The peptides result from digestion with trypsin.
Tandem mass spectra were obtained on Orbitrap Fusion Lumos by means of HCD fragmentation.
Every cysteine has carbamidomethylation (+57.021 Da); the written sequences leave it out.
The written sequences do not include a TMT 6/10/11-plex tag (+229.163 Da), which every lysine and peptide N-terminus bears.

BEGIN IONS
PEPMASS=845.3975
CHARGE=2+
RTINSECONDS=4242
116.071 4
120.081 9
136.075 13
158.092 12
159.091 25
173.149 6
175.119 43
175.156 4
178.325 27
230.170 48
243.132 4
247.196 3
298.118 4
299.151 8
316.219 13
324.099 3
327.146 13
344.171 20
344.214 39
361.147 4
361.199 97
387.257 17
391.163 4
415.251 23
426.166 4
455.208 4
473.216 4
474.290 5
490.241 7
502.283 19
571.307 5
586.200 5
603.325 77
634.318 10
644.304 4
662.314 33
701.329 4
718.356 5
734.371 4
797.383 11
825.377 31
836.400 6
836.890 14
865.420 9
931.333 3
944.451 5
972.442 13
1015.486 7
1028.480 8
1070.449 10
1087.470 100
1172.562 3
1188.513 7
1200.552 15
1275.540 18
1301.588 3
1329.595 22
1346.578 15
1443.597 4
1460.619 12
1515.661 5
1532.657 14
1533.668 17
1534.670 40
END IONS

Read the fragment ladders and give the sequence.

The 2+ precursor ion, m/z 845.3975, has neutral mass 1688.780 Da.

y series, reading in from the C-terminus, initial value water plus a proton (19.018):
y1 175.119: +156.101 = R
y2 361.199: +186.080 = W
y3 490.241: +129.042 = E
y4 603.325: +113.084 = L/I
y5 718.356: +115.031 = D
y6 865.420: +147.064 = F
y7 1028.480: +163.060 = Y
y8 1188.513: +160.033 = C(+57.02)
y9 1275.540: +87.027 = S
y10 1346.578: +71.038 = A
Interval from the last y ion to the full peptide (MH+): 343.21 = N with the terminal +229.16

b series, reading in from the N-terminus, initial value a proton (1.007):
b1 344.214: +343.207 = N with the terminal +229.16
b2 415.251: +71.037 = A
b3 502.283: +87.032 = S
b4 662.314: +160.031 = C(+57.02)
b5 825.377: +163.063 = Y
b6 972.442: +147.065 = F
b7 1087.470: +115.028 = D
b8 1200.552: +113.082 = L/I
b9 1329.595: +129.043 = E
b10 1515.661: +186.066 = W
How far from the last b ion to MH+ minus water? 156.12 = R

The peptide that matches is NASCYFDIEWR, with a calculated mass of 1688.782 Da. Note that the steps do not separate L from I.

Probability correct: 0.99
Marked peaks:
120.08 immonium F
136.08 immonium Y
158.09 y1-NH3+
159.09 immonium W
175.12 y1+
230.17 intact tag
243.13 internal IE
316.22 a1+
324.10 internal CY
344.17 y2-NH3+
344.21 b1+
361.20 y2+
387.26 a2+
415.25 b2+
426.17 internal YFD
473.22 y3-NH3+
474.29 a3+
490.24 y3+
502.28 b3+
586.20 internal CYFD
603.33 y4+
634.32 a4+
644.30 b4-H2O+
662.31 b4+
701.33 y5-NH3+
718.36 y5+
797.38 a5+
825.38 b5+
836.40 prec-H2O++
836.89 prec-NH3++
865.42 y6+
944.45 a6+
972.44 b6+
1028.48 y7+
1070.45 b7-NH3+
1087.47 b7+
1172.56 a8+
1188.51 y8+
1200.55 b8+
1275.54 y9+
1329.60 b9+
1346.58 y10+
1515.66 b10+